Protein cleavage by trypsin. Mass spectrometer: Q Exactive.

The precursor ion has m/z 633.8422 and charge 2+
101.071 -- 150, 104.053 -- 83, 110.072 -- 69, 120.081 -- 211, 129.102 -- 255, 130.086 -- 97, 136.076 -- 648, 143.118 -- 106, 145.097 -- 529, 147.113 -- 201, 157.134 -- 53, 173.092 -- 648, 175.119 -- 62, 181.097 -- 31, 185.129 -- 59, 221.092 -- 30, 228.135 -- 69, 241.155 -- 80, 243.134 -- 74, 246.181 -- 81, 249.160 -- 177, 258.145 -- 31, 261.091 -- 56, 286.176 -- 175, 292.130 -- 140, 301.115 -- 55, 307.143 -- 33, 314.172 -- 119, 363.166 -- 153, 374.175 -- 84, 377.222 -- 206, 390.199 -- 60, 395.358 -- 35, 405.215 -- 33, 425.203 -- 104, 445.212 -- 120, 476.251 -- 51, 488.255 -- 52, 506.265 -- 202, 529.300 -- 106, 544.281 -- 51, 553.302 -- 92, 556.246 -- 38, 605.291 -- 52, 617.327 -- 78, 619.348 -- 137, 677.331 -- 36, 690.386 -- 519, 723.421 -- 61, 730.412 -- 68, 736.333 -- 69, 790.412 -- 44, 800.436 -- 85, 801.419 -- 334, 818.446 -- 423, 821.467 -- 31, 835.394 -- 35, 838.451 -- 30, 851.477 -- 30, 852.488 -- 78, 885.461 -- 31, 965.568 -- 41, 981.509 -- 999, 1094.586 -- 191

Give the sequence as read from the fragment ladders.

The precursor at m/z 633.8422 with charge 2+ has a neutral mass of 1265.670 Da.

y ions in order from the C-terminus, measured from water plus a proton (19.018):
y1 147.113: +128.095 = K
y2 246.181: +99.068 = V
y3 377.222: +131.041 = M
y4 506.265: +129.043 = E
y5 619.348: +113.083 = L/I
y6 690.386: +71.038 = A
y7 818.446: +128.060 = Q
y8 981.509: +163.063 = Y
y9 1094.586: +113.077 = L/I
Remainder from the last y ion to MH+: 172.09 = a mass that would fit A + T

b series (read from the N-terminus; start 1.007, a proton):
b2 173.092: +172.085 = a mass that would fit A + T
b3 286.176: +113.084 = L/I

Putting the steps together: (172.085 Da)LYQALEMVK. This is not a full sequence. L = Leu or Ile.

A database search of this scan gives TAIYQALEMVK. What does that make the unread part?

The gap of 172.085 is TA, calculated 172.085.
The whole peptide comes to 1265.669 Da, against 1265.670 measured.

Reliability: confident
Fragment annotation: {"101.071": "imm. Q", "104.053": "imm. M", "129.102": "y1-H2O", "130.086": "y1-NH3", "136.076": "imm. Y", "145.097": "a2", "147.113": "y1", "157.134": "int(AI-CO)", "173.092": "b2", "185.129": "int(AI)", "243.134": "int(LE)", "246.181": "y2", "261.091": "int(EM)", "286.176": "b3", "292.130": "int(YQ)", "314.172": "int(ALE)", "363.166": "int(YQA)", "374.175": "int(LEM)", "377.222": "y3", "405.215": "int(IYQ)", "445.212": "int(ALEM)", "476.251": "int(AIYQ)", "488.255": "y4-H2O", "506.265": "y4", "619.348": "y5", "690.386": "y6", "800.436": "y7-H2O", "801.419": "y7-NH3", "818.446": "y7", "981.509": "y8", "1094.586": "y9"}